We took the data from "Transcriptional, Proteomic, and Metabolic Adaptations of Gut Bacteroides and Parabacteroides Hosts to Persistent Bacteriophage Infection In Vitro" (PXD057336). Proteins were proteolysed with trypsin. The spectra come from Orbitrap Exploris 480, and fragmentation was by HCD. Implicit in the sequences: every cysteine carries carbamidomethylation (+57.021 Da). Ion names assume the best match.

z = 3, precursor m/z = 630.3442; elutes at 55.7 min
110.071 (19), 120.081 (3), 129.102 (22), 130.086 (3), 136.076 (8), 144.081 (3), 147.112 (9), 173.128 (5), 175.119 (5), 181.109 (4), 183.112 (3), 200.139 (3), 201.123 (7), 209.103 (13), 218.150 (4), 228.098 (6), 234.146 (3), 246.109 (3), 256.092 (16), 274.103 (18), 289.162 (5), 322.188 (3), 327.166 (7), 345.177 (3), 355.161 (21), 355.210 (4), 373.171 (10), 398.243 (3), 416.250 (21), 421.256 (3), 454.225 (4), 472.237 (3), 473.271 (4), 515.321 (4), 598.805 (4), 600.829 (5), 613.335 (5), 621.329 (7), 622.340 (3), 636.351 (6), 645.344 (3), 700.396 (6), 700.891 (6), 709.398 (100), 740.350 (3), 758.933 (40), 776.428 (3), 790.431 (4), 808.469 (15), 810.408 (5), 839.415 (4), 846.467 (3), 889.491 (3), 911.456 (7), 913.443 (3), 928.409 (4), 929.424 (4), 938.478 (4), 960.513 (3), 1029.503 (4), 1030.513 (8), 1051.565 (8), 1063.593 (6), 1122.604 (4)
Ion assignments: y1 147.112, y2 218.150, y3 355.210, y10 1063.593, y13 2+ 709.398, y14 2+ 758.933, y15 2+ 808.469, b3 274.103, b4 373.171, b5 472.237, y1-H2O 129.102, y1-NH3 130.086, y2-H2O 200.139, y2-NH3 201.123, y13-H2O 2+ 700.396, y13-NH3 2+ 700.891, b3-H2O 256.092, b4-H2O 355.161, b5-H2O 454.225, a3 246.109, a4 345.177, immonium H 110.071
Sequence: DGTVVPTRPLEQIGAHAK, probability 0.90
PTMs: none
Error: -3.1 ppm
Explained intensity: 61%
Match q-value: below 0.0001
Stretches of unproven order: D1-T3, P6-R8, P9-A15
Another precursor seems to contribute: HALVVYDDLSK (2+), giving b2 209.103, y2 234.146, b3 322.188, b4 421.256, y6 740.350, y7 839.415, b8 913.443, y8 938.478, y9 1051.565, y10 1122.604